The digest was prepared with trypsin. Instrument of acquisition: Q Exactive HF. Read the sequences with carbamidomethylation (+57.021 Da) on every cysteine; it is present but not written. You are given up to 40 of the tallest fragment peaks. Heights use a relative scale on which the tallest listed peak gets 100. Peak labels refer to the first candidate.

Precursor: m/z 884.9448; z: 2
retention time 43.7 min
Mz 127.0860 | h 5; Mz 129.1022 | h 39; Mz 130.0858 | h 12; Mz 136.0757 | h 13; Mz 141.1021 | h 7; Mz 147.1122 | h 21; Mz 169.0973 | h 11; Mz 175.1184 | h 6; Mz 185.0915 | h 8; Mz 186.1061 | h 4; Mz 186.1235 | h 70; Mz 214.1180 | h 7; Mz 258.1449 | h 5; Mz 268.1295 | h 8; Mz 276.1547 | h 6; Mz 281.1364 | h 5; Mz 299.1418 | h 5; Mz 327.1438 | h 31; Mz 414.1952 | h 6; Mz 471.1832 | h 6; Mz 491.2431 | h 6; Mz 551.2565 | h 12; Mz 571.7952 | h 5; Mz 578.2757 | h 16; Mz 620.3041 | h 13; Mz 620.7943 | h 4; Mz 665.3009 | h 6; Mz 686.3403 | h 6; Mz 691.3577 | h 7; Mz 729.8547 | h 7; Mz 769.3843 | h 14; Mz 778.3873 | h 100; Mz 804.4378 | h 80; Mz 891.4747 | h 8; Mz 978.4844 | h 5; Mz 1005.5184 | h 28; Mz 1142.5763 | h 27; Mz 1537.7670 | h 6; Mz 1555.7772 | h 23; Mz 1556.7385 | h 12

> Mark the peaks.
129.1022: y1-H2O; 130.0858: y1-NH3; 147.1122: y1; 185.0915: internal PS; 186.1235: a2; 214.1180: b2; 258.1449: y2-H2O; 276.1547: y2; 414.1952: internal PSTQ; 491.2431: y5; 551.2565: internal PSTQH; 571.7952: y11(2+); 578.2757: y6; 665.3009: internal PSTQHN; 686.3403: y13(2+); 691.3577: y7; 729.8547: y14(2+); 769.3843: y15-H2O(2+); 778.3873: y8; 891.4747: y9; 1005.5184: y10; 1142.5763: y11; 1537.7670: y15-H2O; 1555.7772: y15

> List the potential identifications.
NVPSTQHNLSLSGGTEK - almost certain

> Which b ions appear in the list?
b2.

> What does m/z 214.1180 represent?
The peak at m/z 214.1180 comes from b2, that is, the first 2 residues (NV), charge 1+.

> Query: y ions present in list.
y1, y2, y5, y6, y7, y8, y9, y10, y11, y13, y14 and y15.

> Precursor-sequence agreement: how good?
m/z calculated: 884.9448. Resulting error: -0.1 ppm.